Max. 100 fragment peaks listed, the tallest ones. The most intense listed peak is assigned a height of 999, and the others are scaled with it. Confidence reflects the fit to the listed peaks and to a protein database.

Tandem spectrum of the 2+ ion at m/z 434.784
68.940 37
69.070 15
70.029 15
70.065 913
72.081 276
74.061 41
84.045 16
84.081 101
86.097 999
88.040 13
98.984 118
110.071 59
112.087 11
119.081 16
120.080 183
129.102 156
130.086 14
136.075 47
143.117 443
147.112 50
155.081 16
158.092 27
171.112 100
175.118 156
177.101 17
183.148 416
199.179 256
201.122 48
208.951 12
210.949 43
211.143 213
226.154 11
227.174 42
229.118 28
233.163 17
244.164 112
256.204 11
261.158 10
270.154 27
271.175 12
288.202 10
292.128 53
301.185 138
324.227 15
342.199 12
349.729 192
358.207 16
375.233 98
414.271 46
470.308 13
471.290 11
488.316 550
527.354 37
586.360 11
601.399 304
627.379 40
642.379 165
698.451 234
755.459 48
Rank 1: AVPLLSLR (0.99)
PTMs: none | Formula: C40H73N11O10 | Calculated mass: 867.5542 Da | Explained intensity: 76% | Backbone bonds with an ion: 6 of 7 | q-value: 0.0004 | Protein: Uncharacterized protein (PTTT1_LOCUS50087, A0A8J9SGB2) | Residues: 114-121 | Residues whose order the peaks leave open: A1-V2
Peaks accounted for: 70.07 immonium P | 72.08 immonium V | 86.10 immonium L/I | 112.09 immonium R-NH3 | 143.12 a2 | 158.09 y1-NH3 | 171.11 b2 | 175.12 y1 | 183.15 int(PL-CO) | 199.18 int(LL-CO) | 201.12 int(LS) | 211.14 int(PL) | 227.17 int(LL) | 271.18 y2-NH3 | 288.20 y2 | 324.23 int(PLL) | 349.73 y6 2+ | 358.21 y3-NH3 | 375.23 y3 | 470.31 y4-H2O | 471.29 y4-NH3 | 488.32 y4 | 601.40 y5 | 698.45 y6

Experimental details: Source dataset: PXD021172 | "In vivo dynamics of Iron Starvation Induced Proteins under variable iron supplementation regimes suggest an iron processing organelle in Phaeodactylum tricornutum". The analysed material came from Phaeodactylum tricornutum. Experimental condition: material: cells. Protease for the digest: trypsin. The peptides were measured on Q Exactive Plus.